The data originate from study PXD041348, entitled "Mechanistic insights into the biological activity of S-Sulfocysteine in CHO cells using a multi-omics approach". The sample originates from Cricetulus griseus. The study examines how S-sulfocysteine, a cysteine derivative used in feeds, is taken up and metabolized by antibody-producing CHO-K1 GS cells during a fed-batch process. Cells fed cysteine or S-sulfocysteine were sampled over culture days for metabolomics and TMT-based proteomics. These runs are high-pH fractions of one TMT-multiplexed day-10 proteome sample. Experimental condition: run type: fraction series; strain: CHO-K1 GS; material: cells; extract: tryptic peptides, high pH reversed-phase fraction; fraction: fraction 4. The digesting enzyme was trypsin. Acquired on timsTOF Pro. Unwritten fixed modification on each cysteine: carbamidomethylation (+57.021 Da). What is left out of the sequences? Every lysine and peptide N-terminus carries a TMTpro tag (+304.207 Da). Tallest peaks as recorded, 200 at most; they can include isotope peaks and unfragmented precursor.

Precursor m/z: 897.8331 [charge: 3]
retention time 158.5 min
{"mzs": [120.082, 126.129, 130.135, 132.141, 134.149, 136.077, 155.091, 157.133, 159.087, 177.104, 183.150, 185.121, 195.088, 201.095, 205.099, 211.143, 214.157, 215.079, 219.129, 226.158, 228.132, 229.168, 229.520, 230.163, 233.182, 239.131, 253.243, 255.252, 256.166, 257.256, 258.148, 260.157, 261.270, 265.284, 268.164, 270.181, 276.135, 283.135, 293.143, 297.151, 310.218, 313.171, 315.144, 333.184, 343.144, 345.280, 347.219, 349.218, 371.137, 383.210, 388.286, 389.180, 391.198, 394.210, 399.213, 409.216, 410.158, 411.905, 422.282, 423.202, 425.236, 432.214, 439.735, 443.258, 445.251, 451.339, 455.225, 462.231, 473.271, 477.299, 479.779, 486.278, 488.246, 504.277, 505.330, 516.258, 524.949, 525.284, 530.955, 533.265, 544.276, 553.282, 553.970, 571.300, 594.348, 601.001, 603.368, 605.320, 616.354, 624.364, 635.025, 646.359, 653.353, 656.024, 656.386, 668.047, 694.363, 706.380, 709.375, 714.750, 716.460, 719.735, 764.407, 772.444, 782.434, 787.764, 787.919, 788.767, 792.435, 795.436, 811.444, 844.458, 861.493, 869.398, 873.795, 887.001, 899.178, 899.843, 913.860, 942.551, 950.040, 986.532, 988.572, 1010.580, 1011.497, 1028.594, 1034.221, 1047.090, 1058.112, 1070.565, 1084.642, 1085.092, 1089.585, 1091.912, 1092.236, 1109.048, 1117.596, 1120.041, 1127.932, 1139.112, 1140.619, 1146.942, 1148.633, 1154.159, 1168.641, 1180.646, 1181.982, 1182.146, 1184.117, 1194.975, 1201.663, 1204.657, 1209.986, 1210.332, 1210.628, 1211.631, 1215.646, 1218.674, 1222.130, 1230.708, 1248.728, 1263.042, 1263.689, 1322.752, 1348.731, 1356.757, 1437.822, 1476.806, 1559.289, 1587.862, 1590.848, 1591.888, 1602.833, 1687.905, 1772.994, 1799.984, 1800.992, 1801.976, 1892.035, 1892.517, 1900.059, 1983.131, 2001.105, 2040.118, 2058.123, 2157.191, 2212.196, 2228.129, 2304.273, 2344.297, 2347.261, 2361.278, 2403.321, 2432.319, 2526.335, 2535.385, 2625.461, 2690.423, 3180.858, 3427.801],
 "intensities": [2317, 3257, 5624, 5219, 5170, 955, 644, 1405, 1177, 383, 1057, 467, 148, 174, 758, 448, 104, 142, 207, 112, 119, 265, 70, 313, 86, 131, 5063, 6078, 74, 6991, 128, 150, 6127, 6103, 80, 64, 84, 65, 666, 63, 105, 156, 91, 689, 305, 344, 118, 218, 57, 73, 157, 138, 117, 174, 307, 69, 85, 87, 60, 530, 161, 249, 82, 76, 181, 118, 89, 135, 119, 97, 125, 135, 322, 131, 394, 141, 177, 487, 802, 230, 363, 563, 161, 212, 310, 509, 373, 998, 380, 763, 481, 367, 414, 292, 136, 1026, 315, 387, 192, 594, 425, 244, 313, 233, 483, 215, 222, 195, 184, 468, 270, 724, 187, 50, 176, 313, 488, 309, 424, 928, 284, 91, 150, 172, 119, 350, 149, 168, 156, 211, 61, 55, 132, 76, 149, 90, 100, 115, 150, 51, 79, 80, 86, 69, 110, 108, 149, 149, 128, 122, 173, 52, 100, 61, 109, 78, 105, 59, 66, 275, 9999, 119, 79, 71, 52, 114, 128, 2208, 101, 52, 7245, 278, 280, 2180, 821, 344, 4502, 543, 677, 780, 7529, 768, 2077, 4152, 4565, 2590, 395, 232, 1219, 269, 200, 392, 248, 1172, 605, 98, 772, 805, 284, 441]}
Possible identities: {"GENPNKPMNPLVTGVFGAIAG": "high, 99%"}
Modifications: only the fixed ones
Error: +2.4 ppm
Share of listed intensity explained: 52%
Backbone bonds with an ion: 13 of 20
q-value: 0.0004
Precursor neutral mass: 2690.477 Da
Termini: one end was not made by the enzyme
Residues whose order the peaks leave open: G1-N3, P4-K6, P7-M8, I19-G21
Matched peaks:
120.082 immonium F
126.129 reporter ion
130.135 reporter ion
132.141 reporter ion
134.149 reporter ion
183.150 internal PL-CO
205.099 internal FG
211.143 internal PL
256.166 internal AIA
260.157 y3
276.135 internal FGA
343.144 internal PMN
473.271 b2-H2O
553.282 internal PMNPL
605.320 b3
616.354 b6-NH3(2+)
844.458 b10(2+)
1230.708 b6-H2O
1248.728 b6
1476.806 b8
1590.848 b9
1687.905 b10
1772.994 a11
1800.992 b11
1900.059 b12
2001.105 b13
2040.118 b14-H2O
2058.123 b14
2157.191 b15
2304.273 b16
2361.278 b17
2432.319 b18